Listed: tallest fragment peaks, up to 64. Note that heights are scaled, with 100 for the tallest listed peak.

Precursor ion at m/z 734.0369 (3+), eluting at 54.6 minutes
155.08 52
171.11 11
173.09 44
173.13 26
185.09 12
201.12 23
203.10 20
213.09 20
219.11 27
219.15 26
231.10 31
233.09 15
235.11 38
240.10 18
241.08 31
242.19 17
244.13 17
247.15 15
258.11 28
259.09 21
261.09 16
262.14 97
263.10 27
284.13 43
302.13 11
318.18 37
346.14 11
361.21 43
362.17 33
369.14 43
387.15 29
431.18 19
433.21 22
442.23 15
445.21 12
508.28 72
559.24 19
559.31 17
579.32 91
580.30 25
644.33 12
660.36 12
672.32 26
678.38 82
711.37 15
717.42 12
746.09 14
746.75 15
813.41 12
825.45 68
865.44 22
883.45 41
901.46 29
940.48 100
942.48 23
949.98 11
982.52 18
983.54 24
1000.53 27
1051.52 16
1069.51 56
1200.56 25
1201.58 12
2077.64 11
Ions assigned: 940.48 y8, 262.14 y2, 579.32 y5, 678.38 y6, 508.28 y4, 825.45 y7, 1069.51 y9, 155.08 b2-18, 173.09 b2, 361.21 y3, 284.13 b3-18, 369.14 internal-EEQ-18, 883.45 b8-18, 235.11 internal-N(+0.98)F-28, 318.18 internal-FVA, 362.17 internal-N(+0.98)FV, 241.08 internal-EE-18, 231.10 internal-TE, 901.46 b8, 387.15 internal-EEQ, 258.11 internal-EQ, 1000.53 b9, 219.11 internal-AF, 263.10 internal-N(+0.98)F, 173.13 internal-TV-28, 672.32 b6, 219.15 internal-FV-28, 1200.56 y10, 201.12 internal-TV, 433.21 internal-N(+0.98)FVA, 259.09 internal-EE, 213.09 internal-TE-18, 203.10 internal-TE-28, 559.24 b5, 431.18 b4, 982.52 b9-18, 240.10 internal-EQ-18, 242.19 internal-LK, 244.13 y2-18, 1051.52 y9-18, 261.09 internal-ME, 233.09 internal-ME-28, 442.23 b8-18(2+), 247.15 internal-FV, 302.13 b3, 949.98 y16(2+), 171.11 internal-VA
Possible peptides: {"ATEEQLKTVMEN(+0.98)FVAFVDK": "secure"}
Precursor mass error: +5.4 ppm | Matched intensity: 86% | Backbone bonds with an ion: 15 of 18 | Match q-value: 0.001 | Source protein: Albumin (ALB, P02769) | Protein's organism: Bos taurus | Precursor neutral mass: 2199.089 Da | Stretches of unproven order: A1-T2, K7-T8, D18-K19

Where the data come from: Sample source (organism): Bos taurus. Experimental condition: material: commercial serum albumin preparation; commercial source: Amersham/GE Healthcare; extract: reduced, carbamidomethylated, trypsin digest. The proteins had been digested by trypsin. Spectra were recorded on Q Exactive using HCD fragmentation.